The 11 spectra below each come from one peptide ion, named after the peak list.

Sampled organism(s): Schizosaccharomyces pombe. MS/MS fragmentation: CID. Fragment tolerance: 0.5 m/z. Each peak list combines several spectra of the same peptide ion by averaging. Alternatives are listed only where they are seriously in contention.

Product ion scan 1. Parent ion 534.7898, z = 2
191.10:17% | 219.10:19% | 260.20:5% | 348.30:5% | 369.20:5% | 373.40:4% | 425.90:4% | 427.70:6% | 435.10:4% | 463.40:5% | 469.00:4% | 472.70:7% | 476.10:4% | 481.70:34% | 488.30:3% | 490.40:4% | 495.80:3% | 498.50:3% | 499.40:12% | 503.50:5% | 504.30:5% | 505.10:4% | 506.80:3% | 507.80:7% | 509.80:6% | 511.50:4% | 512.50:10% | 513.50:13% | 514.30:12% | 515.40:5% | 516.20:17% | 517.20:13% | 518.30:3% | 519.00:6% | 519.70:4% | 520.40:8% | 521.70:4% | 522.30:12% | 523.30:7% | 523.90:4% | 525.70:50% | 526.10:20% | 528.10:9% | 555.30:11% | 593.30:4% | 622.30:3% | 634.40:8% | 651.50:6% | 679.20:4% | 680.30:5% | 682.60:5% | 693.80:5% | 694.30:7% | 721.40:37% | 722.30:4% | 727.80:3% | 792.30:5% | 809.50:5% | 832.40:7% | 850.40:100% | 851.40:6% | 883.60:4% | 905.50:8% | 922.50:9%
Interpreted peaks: 260.20 [y2 +LK] | 373.40 [y3 +L] | 520.40 [y4 +F] | 634.40 [y5 +N] | 721.40 [y6 +S] | 850.40 [y7 +E] | 499.40 [y8²⁺ +F] | 219.10 [b2 +AF] | 348.30 [b3 +E] | 435.10 [b4 +S] | 809.50 [b7 +NFL] | 922.50 [b8 +L] | 832.40 [y7-H2O] | 679.20 [b6-NH3] | 792.30 [b7-NH3] | 905.50 [b8-NH3] | 191.10 [a2] | 525.70 [p-H2O²⁺] | 722.30 [y6 iso1] | 851.40 [y7 iso1]
ID: AFESNFLLK [0.99]
Elemental formula: C51H77N11O14

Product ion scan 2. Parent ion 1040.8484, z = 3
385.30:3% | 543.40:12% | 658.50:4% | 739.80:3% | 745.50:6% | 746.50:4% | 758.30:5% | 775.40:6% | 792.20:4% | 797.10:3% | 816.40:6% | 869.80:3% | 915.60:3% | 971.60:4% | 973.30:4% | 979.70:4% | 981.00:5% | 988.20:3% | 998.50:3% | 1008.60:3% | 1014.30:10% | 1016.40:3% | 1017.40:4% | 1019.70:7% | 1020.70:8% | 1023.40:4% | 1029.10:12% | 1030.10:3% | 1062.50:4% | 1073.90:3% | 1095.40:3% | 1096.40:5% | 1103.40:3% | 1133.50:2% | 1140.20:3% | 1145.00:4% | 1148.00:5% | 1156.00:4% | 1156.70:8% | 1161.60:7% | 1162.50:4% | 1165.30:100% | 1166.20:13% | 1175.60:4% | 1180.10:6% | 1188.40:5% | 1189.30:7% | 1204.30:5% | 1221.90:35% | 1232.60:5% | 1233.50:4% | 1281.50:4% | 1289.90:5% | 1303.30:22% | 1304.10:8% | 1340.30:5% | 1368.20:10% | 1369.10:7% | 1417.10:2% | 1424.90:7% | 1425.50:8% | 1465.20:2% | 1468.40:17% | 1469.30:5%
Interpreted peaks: 385.30 [y3 +PLR] | 543.40 [y5 +TG] | 658.50 [y6 +D] | 745.50 [y7 +S] | 816.40 [y8 +A] | 915.60 [y9 +V] | 1062.50 [y10 +M(+15.99)] | 1161.60 [y11 +V] | 988.20 [y18²⁺] | 1165.30 [y21²⁺ +PQE] | 1221.90 [y22²⁺ +L] | 1303.30 [y23²⁺ +Y] | 1424.90 [y25²⁺ +NE] | 1468.40 [y26²⁺ +S] | 1017.40 [b9] | 1340.30 [b24²⁺] | 775.40 [b7-NH3] | 746.50 [y7 iso1] | 1162.50 [y11 iso1]
ID: GQSNEYLPQESYIVHTLVM(+15.99)VASDTGPLR [0.99]
Elemental formula: C136H214N36O46S

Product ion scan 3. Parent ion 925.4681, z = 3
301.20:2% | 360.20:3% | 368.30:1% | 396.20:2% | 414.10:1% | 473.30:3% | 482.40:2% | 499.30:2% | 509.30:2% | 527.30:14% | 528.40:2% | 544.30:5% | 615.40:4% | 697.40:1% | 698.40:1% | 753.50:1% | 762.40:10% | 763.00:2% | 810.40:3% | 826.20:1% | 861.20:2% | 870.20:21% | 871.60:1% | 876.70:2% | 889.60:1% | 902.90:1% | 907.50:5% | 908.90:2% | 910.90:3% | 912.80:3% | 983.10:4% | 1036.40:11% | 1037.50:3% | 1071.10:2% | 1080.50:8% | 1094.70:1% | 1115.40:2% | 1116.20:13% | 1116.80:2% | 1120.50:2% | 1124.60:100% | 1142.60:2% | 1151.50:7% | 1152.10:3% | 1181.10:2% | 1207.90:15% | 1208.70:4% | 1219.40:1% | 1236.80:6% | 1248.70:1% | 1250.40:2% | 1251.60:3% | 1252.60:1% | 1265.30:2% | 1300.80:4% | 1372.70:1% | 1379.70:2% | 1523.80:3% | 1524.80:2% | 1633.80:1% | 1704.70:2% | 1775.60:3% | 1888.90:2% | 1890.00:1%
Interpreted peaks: 360.20 [y4] | 473.30 [y5 +L] | 544.30 [y6 +A] | 615.40 [y7 +A] | 762.40 [y8 +F] | 1120.50 [y11 +DEN] | 1523.80 [y14 +QFQ] | 870.20 [y16²⁺ +SQ] | 983.10 [y18²⁺ +LI] | 1124.60 [y20²⁺ +PW] | 1181.10 [y21²⁺ +I] | 527.30 [b6] | 810.40 [b8 +PW] | 1036.40 [b10 +LI] | 1251.60 [b12 +SQ] | 1379.70 [b13 +Q] | 1080.50 [b19²⁺] | 1116.20 [b20²⁺ +A] | 1151.50 [b21²⁺ +A] | 1207.90 [b22²⁺ +L] | 1236.80 [b23²⁺ +G] | 1300.80 [b25²⁺ +GA] | 396.20 [b5-H2O] | 509.30 [b6-H2O] | 1142.60 [b21-H2O²⁺] | 528.40 [b6 iso1] | 1037.50 [b10 iso1] | 1252.60 [b12 iso1] | 1524.80 [y14 iso1]
ID: AGGDLIPWLISQQFQDENFAALGGAR [0.99]
Elemental formula: C125H188N34O38

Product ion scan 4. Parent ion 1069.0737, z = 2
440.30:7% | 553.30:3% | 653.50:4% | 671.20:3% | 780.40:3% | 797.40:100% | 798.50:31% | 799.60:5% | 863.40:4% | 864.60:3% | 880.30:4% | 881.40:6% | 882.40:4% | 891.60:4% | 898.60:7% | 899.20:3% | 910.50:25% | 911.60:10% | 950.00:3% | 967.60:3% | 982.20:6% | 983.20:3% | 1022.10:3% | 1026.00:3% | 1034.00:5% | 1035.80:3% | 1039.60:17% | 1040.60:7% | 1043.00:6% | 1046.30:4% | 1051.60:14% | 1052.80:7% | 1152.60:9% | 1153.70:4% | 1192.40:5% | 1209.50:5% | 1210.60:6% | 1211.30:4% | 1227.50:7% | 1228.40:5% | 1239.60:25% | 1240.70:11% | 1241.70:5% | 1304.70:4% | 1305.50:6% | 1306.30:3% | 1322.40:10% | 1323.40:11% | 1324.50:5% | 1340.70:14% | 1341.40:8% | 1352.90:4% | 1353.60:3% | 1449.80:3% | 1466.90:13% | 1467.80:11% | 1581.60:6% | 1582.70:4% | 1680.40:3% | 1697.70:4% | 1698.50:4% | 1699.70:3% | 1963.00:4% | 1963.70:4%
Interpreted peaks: 440.30 [y3 +QHR] | 553.30 [y4 +I] | 797.40 [y6 +PF] | 910.50 [y7 +I] | 1039.60 [y8 +E] | 1152.60 [y9 +L] | 1239.60 [y10 +S] | 1352.90 [y11 +L] | 1466.90 [y12 +N] | 891.60 [y15²⁺ +SLD] | 671.20 [b7] | 898.60 [b9 +NL] | 1227.50 [b12 +SLE] | 1340.70 [b13 +I] | 1697.70 [b16 +PFI] | 780.40 [y6-NH3] | 1449.80 [y12-NH3] | 653.50 [b7-H2O] | 880.30 [b9-H2O] | 881.40 [b9-NH3] | 967.60 [b10-H2O] | 1209.50 [b12-H2O] | 1210.60 [b12-NH3] | 798.50 [y6 iso1] | 882.40 [b9-NH3 iso1] | 911.60 [y7 iso1] | 1153.70 [y9 iso1] | 1228.40 [b12 iso1] | 1240.70 [y10 iso1] | 1467.80 [y12 iso1] | 1698.50 [b16 iso1]
ID: GVQASLDNLSLEIPFIQHR [0.99]
Elemental formula: C95H153N27O29

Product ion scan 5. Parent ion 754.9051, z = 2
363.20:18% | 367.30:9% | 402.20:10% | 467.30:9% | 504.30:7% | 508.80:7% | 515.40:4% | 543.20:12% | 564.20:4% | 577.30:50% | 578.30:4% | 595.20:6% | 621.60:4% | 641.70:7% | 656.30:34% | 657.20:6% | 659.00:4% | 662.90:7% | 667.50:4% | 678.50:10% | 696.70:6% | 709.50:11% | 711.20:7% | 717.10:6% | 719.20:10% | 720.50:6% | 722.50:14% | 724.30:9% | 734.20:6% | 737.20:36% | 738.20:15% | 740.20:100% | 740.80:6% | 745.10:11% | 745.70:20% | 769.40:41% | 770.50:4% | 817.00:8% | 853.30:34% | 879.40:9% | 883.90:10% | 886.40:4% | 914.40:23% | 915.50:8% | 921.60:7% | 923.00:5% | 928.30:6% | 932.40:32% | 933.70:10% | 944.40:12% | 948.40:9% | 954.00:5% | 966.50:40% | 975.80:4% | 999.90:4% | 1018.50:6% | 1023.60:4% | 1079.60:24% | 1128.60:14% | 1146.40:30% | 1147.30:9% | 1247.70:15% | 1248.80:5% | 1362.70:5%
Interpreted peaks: 363.20 [y3 +TDK] | 577.30 [y5 +DV] | 740.20 [y6 +Y] | 853.30 [y7 +L] | 966.50 [y8 +L] | 1079.60 [y9 +L] | 543.20 [b6] | 656.30 [b7 +L] | 769.40 [b8 +L] | 932.40 [b9 +Y] | 1146.40 [b11 +DV] | 1247.70 [b12 +T] | 948.40 [y8-H2O] | 914.40 [b9-H2O] | 1128.60 [b11-H2O] | 402.20 [a5] | 745.70 [p-H2O²⁺] | 578.30 [y5 iso1] | 657.20 [b7 iso1] | 770.50 [b8 iso1] | 915.50 [b9-H2O iso1] | 1147.30 [b11 iso1] | 1248.80 [b12 iso1]
ID: GAMGILLLYDVTDK [0.99]
Elemental formula: C68H113N15O21S

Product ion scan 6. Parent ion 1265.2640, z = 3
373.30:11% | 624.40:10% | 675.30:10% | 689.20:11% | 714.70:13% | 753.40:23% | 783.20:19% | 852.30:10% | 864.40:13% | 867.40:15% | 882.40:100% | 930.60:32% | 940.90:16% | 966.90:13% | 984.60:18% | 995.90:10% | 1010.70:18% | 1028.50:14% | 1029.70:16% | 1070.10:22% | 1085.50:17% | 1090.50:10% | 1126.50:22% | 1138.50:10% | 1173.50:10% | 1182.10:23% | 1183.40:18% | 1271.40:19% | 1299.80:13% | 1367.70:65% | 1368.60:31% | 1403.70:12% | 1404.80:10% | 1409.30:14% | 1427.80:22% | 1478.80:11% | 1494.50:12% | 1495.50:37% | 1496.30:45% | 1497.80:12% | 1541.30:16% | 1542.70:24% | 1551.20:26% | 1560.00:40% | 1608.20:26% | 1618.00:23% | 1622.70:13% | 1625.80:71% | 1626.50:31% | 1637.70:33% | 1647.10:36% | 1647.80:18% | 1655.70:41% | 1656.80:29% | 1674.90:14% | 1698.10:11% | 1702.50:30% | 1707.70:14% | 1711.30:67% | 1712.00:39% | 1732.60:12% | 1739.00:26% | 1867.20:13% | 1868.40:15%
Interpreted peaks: 373.30 [y3 +PEK] | 930.60 [y8] | 1029.70 [y9 +V] | 1367.70 [y12 +IPQ] | 1625.80 [y14 +EE] | 1739.00 [y15 +I] | 1867.20 [y17 +GA] | 1070.10 [y20²⁺ +GTN] | 1126.50 [y21²⁺ +I] | 1403.70 [y27²⁺] | 1495.50 [y29²⁺ +PS] | 1560.00 [y30²⁺ +K] | 1674.90 [y32²⁺ +DD] | 1732.60 [y33²⁺ +D] | 1085.50 [b10] | 1542.70 [b15] | 1655.70 [b16 +I] | 1028.50 [b21²⁺] | 1647.10 [b32²⁺] | 1711.30 [b33²⁺ +E] | 1478.80 [y13-H2O] | 1138.50 [b11-H2O] | 1702.50 [b33-H2O²⁺] | 714.70 [b14²⁺ or y6] | 1637.70 [b16-H2O or b32-H2O²⁺] | 1368.60 [y12 iso1] | 1656.80 [b16 iso1]
ID: ENSDDDKPSPAAAEDIGTNGAIEEIPQVSEVLEPEK [0.98]
Elemental formula: C159H253N41O66

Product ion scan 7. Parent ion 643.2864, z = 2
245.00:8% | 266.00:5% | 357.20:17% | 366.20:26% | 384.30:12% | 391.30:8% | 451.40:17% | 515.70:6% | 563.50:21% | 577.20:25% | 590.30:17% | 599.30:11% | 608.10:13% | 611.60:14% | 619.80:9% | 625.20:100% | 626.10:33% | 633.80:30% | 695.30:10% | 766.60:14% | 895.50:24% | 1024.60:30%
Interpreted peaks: 391.30 [y3 +EEN] | 608.10 [y11²⁺] | 266.00 [b3 +AHG] | 695.30 [b7] | 766.60 [b8 +A] | 895.50 [b9 +E] | 1024.60 [b10 +E] | 245.00 [y2-NH3]
ID: AHGVTTQAEEEN [0.99]
Elemental formula: C51H80N16O23

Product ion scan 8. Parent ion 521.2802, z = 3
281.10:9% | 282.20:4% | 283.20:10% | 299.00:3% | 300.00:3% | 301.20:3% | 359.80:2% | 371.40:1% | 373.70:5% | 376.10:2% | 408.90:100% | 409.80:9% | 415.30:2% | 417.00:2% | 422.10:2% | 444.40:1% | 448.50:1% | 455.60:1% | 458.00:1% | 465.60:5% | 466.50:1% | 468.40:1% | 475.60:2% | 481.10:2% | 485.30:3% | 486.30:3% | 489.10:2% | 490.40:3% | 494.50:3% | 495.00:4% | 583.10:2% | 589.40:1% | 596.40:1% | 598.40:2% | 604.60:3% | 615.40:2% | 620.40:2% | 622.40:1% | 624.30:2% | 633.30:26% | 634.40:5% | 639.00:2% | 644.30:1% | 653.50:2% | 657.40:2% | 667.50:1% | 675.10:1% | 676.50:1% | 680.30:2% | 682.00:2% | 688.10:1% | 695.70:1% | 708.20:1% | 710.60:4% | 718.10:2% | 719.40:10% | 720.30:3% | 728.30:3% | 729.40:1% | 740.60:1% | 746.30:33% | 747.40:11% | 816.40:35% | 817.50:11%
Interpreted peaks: 719.40 [y6] | 816.40 [y7 +P] | 408.90 [y7²⁺] | 465.60 [y8²⁺ +L] | 710.60 [y12²⁺] | 633.30 [b6] | 373.70 [b7²⁺ +L] | 746.30 [b7 or y13²⁺] | 634.40 [b6 iso1] | 720.30 [y6 iso1] | 817.50 [y7 iso1]
ID: AADIDFLPPQLSFK [0.99]
Elemental formula: C74H112N16O21

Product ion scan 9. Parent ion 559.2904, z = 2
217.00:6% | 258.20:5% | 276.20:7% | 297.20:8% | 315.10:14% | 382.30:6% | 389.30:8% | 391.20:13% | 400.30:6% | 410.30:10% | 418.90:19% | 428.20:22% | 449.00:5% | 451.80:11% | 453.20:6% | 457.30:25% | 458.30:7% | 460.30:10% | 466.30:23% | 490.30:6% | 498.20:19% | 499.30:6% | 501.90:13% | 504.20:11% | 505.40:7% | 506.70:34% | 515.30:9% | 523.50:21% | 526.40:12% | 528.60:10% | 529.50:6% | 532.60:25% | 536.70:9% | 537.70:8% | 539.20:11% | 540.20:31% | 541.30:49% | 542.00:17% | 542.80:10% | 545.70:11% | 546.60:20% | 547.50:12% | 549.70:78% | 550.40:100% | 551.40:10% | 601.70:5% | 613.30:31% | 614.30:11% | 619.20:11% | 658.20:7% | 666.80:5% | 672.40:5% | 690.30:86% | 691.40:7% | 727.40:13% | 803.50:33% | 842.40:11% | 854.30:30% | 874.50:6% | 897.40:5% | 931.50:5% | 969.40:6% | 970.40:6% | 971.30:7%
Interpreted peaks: 276.20 [y2 +EK] | 389.30 [y3 +I] | 460.30 [y4 +A] | 690.30 [y6 +ET] | 803.50 [y7 +I] | 931.50 [y8 +Q] | 466.30 [y8²⁺] | 315.10 [b3 +ADQ] | 428.20 [b4 +I] | 658.20 [b6 +ET] | 842.40 [b8 +AI] | 971.30 [b9 +E] | 258.20 [y2-H2O] | 672.40 [y6-H2O] | 297.20 [b3-H2O] | 410.30 [b4-H2O] | 539.20 [b5-H2O] | 540.20 [b5-NH3] | 400.30 [a4] | 550.40 [p-H2O²⁺] | 691.40 [y6 iso1]
ID: ADQIETAIEK [0.99]
Elemental formula: C47H80N12O19

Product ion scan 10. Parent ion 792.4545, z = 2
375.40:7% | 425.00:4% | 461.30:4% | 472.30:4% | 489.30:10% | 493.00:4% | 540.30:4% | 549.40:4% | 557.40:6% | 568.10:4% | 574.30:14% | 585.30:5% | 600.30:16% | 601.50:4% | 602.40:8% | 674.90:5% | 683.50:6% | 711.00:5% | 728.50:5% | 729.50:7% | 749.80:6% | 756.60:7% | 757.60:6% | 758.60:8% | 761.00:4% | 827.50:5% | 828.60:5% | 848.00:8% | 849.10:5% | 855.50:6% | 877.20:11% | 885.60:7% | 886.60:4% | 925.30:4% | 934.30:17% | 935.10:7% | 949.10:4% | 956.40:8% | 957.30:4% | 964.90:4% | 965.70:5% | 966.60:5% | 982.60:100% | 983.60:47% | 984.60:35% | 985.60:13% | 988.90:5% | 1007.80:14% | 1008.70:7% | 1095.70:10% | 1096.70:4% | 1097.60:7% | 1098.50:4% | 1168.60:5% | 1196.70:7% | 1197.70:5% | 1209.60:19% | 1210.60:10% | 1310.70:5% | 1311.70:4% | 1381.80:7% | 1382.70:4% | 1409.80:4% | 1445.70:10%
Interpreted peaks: 600.30 [y5] | 729.50 [y6 +E] | 828.60 [y7 +V] | 885.60 [y8 +G] | 982.60 [y9 +P] | 1095.70 [y10 +I] | 1209.60 [y11 +N] | 683.50 [y12²⁺ +R] | 375.40 [b3 +AFR] | 489.30 [b4 +N] | 602.40 [b5 +I] | 756.60 [b7 +PG] | 855.50 [b8 +V] | 1097.60 [b10 +EI] | 1196.70 [b11 +V] | 1310.70 [b12 +N] | 1409.80 [b13 +V] | 472.30 [b4-NH3] | 585.30 [b5-NH3] | 966.60 [b9-H2O] | 461.30 [a4] | 574.30 [a5] | 728.50 [a7] | 827.50 [a8] | 1381.80 [a13] | 886.60 [y8 iso1] | 983.60 [y9 iso1] | 1096.70 [y10 iso1] | 1098.50 [b10 iso1] | 1197.70 [b11 iso1] | 1210.60 [y11 iso1] | 1311.70 [b12 iso1]
ID: AFRNIPGVEIVNVR [0.99]
Elemental formula: C71H118N22O19

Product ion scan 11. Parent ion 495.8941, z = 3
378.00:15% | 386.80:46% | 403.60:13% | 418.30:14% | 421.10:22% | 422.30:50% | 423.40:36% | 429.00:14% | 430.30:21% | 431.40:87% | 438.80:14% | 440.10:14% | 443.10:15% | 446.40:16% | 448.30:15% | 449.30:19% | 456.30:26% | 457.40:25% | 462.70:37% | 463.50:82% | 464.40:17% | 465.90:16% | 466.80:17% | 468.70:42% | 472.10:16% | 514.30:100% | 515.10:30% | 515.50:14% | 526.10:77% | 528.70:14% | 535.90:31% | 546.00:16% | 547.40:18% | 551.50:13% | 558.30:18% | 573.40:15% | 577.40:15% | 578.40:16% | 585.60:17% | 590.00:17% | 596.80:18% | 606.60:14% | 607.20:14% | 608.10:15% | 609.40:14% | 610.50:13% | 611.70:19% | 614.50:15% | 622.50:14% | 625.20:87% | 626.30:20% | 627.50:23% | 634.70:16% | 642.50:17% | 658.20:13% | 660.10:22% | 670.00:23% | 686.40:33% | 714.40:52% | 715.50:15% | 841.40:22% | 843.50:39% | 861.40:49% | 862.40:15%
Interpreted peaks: 514.30 [y4] | 627.50 [y5 +L] | 714.40 [y6 +S] | 861.40 [y7 +M(+15.99)] | 431.40 [y7²⁺] | 526.10 [b5] | 625.20 [b6 +V] | 386.80 [b7²⁺ +M(+15.99)] | 430.30 [b8²⁺ +S] | 596.80 [b11²⁺ +LGY] | 626.30 [b6 iso1] | 715.50 [y6 iso1] | 862.40 [y7 iso1]
ID: HSDDAVM(+15.99)SLGYFK [0.99]
Elemental formula: C65H96N16O22S